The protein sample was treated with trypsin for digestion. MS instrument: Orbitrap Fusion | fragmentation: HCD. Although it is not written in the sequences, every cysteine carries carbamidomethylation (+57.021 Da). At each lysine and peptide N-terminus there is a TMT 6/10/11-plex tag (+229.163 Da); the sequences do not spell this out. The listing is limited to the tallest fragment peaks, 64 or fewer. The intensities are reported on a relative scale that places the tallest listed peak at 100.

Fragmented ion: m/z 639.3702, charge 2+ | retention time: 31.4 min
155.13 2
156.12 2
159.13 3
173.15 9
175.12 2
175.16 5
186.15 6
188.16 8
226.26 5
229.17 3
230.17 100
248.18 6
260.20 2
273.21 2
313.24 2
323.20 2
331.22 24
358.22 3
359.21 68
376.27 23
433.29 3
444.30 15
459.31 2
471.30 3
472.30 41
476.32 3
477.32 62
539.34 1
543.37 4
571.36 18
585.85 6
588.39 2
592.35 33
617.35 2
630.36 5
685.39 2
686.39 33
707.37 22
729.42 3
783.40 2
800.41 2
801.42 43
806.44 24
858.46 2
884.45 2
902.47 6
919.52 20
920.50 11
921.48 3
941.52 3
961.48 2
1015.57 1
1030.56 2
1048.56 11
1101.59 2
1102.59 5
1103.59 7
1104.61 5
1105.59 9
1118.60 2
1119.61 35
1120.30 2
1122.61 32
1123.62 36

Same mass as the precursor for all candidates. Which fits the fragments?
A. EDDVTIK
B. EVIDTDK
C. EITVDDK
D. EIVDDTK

EIVDDTK, choice D. b and y ions with a match: 4 for A, 8 for B, 6 for C and 12 for D.

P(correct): 0.99
Explained peaks:
230.17	intact tag
331.22	a(1)
359.21	b(1)
376.27	y(1)
444.30	a(2)
459.31	y(2)-H2O
472.30	b(2)
477.32	y(2)
543.37	a(3)
571.36	b(3)
592.35	y(3)
630.36	precursor-H2O(2+)
686.39	b(4)
707.37	y(4)
783.40	b(5)-H2O
801.42	b(5)
806.44	y(5)
884.45	b(6)-H2O
902.47	b(6)
919.52	y(6)